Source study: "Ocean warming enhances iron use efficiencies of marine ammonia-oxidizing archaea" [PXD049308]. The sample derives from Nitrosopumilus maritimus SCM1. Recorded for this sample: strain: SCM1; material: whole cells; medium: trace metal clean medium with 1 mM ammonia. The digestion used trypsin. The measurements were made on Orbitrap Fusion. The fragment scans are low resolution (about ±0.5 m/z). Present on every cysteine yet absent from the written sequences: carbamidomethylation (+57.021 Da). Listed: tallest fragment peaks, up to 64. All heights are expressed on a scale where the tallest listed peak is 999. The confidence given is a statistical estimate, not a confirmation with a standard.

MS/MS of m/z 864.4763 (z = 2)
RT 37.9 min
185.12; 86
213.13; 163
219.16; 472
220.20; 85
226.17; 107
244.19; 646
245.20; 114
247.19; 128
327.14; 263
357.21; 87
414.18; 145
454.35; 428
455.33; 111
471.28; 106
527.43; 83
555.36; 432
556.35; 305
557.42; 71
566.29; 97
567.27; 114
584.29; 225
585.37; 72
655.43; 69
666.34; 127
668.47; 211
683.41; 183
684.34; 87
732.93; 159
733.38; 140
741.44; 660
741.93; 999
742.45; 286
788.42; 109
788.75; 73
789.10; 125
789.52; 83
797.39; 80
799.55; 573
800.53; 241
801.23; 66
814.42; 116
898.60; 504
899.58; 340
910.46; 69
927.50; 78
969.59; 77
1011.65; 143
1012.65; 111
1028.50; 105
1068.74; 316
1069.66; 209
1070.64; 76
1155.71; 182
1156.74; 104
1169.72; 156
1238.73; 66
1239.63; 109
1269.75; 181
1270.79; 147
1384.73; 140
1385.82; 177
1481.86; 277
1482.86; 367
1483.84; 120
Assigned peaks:
741.44 y14++
244.19 y2+
799.55 y7+
898.60 y8+
219.16 a2+
555.36 y5+
454.35 y4+
899.58 y8+ 13C
1068.74 y10+
1481.86 y14+
800.53 y7+ 13C
668.47 y6+
1069.66 y10+ 13C
1155.71 y11+
1269.75 y12+
1270.79 y12+ 13C
1011.65 y9+
1384.73 y13+
247.19 b2+
1012.65 y9+ 13C
455.33 y4+ 13C
226.17 y2-H2O+
1156.74 y11+ 13C
357.21 y3+
Best match: FVPDNSGLVMITPLPK (0.99)
Mods: none
Precursor error: +3.0 ppm
Share of listed intensity explained: 53%
Bond coverage: 13 of 15
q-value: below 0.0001
Neutral mass: 1726.938 Da